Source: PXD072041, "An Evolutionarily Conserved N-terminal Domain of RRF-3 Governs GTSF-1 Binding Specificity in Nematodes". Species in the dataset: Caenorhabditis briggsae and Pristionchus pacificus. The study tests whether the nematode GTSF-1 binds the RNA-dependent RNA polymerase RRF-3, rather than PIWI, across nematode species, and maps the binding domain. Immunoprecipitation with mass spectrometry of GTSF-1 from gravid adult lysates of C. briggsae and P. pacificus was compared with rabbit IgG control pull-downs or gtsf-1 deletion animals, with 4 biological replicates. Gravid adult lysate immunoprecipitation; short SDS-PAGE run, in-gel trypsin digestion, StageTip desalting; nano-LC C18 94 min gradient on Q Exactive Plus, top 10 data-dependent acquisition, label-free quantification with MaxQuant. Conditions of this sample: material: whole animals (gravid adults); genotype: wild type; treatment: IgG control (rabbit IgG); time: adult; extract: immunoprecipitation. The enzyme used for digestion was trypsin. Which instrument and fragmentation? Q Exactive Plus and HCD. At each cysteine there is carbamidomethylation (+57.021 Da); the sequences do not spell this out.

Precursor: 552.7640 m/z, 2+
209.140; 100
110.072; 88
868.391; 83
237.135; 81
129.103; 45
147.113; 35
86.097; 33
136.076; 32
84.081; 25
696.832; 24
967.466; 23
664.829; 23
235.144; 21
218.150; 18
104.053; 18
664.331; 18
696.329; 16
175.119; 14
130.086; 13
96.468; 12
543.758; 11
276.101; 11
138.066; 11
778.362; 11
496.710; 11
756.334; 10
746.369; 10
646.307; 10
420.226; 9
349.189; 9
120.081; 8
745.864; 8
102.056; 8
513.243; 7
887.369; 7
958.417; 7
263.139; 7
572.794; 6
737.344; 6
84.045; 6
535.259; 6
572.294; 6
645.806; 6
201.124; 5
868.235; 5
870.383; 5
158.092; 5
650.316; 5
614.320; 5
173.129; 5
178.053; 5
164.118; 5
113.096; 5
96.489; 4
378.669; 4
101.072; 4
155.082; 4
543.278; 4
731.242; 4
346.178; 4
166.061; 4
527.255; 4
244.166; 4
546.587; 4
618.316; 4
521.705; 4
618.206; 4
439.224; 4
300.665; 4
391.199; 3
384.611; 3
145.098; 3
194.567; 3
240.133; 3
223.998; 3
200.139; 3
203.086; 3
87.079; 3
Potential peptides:
1. HVSMTEAMAK: 99%
PTMs: none
Mass error: +2.8 ppm
Intensity explained: 58%
Bond coverage: 7 of 9
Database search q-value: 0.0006
Organism: Pristionchus pacificus
Measured neutral mass: 1103.513 Da
Residues whose order the peaks leave open: S3-M4, T5-E6
Ions assigned: {"y1": 147.113, "y2": 218.150, "y3": 349.189, "y4": 420.226, "y6": 650.316, "y8": 868.391, "y9": 967.466, "b2": 237.135, "b7": 756.334, "b7++": 378.669, "b8": 887.369, "b9": 958.417, "y1-H2O": 129.103, "y1-NH3": 130.086, "y2-H2O": 200.139, "y2-NH3": 201.124, "a2": 209.140, "p-H2O++": 543.758, "int AM": 203.086, "imm(E-H2O)": 84.045, "imm(K-NH3)": 84.081, "imm(E)": 102.056, "imm(M)": 104.053, "imm(H)": 110.072}